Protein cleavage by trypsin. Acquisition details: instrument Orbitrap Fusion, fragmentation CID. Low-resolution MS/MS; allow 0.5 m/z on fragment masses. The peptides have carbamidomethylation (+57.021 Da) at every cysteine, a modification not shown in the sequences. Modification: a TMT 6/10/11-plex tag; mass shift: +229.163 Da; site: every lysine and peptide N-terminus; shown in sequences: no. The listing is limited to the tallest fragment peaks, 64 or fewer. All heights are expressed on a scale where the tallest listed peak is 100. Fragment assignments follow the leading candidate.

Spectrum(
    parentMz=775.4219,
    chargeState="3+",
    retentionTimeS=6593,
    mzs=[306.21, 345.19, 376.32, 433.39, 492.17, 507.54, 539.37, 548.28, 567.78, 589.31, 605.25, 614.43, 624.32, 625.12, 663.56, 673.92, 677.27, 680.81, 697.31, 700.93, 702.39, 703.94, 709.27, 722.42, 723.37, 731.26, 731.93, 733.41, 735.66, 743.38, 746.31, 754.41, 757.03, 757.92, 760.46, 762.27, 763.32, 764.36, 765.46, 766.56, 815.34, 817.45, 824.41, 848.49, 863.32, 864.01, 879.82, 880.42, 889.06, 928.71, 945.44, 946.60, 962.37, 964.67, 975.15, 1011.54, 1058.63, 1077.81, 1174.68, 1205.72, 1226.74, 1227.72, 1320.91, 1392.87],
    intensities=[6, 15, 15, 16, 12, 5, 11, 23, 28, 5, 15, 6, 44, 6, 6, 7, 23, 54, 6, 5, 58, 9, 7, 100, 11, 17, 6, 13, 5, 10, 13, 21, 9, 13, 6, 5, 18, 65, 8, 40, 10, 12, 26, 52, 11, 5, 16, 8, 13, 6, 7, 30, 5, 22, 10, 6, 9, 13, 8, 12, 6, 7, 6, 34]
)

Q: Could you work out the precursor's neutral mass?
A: Neutral mass: 2323.244 Da; formula: (m/z − 1.00728) × 3.

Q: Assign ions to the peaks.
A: y1 at 376.32, y2 at 433.39, y8^2+ at 539.37, y3 at 548.28, b7^2+ at 567.78, b8^2+ at 624.32, y4 at 677.27, b9^2+ at 680.81, b10-H2O^2+ at 722.42, b10^2+ at 731.26, y5-H2O at 746.31, y5 at 764.36, y5 13C at 765.46, y12^2+ or b12-H2O^2+ at 815.34, b5 or b12^2+ at 824.41, y6 at 863.32, b13-NH3^2+ or b13-H2O^2+ at 880.42, b13^2+ at 889.06, b14^2+ at 946.60, y7 at 964.67, b15^2+ at 975.15, y8 at 1077.81

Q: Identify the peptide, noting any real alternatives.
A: ELSHQYFIITVSEDGK, confident, 99%